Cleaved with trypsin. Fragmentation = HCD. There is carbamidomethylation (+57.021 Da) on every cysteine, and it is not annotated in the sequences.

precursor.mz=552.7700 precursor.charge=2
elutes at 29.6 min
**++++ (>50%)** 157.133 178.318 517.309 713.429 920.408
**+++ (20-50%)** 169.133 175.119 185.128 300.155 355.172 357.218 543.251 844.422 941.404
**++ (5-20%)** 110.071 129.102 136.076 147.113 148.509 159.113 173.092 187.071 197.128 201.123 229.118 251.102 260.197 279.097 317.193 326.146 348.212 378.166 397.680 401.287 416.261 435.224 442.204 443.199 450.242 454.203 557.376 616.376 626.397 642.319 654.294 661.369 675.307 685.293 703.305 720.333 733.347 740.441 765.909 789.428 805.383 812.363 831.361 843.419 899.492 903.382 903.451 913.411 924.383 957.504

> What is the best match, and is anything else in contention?
AIDYVTSHQA (0.99)

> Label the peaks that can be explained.
110.071 [H immonium]; 136.076 [Y immonium]; 157.133 [a2]; 185.128 [b2]; 300.155 [b3]; 326.146 [int. TSH]; 355.172 [y3]; 378.166 [int. DYV]; 442.204 [y4]; 454.203 [int. TSHQ]; 543.251 [y5]; 642.319 [y6]; 805.383 [y7]; 903.382 [y8-NH3]; 920.408 [y8]

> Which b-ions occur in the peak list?
b2 and b3.

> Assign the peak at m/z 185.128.
The identity of the m/z 185.128 peak is b2: the first 2 residues (AI), charge 1+.